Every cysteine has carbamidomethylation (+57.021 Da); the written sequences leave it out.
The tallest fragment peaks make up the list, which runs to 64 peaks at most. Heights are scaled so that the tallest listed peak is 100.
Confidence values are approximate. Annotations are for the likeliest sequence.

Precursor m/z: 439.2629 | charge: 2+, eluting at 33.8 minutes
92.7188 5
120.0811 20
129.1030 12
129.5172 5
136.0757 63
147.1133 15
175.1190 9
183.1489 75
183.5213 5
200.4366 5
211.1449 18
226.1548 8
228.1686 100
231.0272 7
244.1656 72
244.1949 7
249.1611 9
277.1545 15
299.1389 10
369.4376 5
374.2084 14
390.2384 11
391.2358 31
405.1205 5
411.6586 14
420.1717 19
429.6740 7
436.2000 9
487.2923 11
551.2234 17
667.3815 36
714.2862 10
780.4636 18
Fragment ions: 147.1133 (y1 +K); 244.1656 (y2 +P); 391.2358 (y3 +F); 667.3815 (y5 +YI); 780.4636 (y6 +I); 211.1449 (b2 +PI); 374.2084 (b3 +Y); 487.2923 (b4 +I); 129.1030 (y1-H2O); 226.1548 (y2-H2O); 183.1489 (a2); 249.1611 (IY-CO internal); 277.1545 (IY internal); 390.2384 (IYI internal); 120.0811 (Imm-F); 136.0757 (Imm-Y)
Possible identities:
1) PIYIFPK, probability 99%
PTMs: none; Formula: C46H68N8O9; Theoretical neutral mass: 876.5109 Da; Mass error: +0.4 ppm; Explained intensity: 64%; Bonds covered: 6 of 6; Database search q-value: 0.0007; From protein: WAP domain-containing protein (LOC111769911, F7BS12); Organism: Equus caballus; Residues the ladder does not order: none

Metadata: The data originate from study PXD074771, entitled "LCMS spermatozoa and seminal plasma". The analysed material came from Equus caballus. Sample details: material: spermatozoa (semen pellet). Enzyme: trypsin. Data were collected with HCD fragmentation on Q Exactive HF.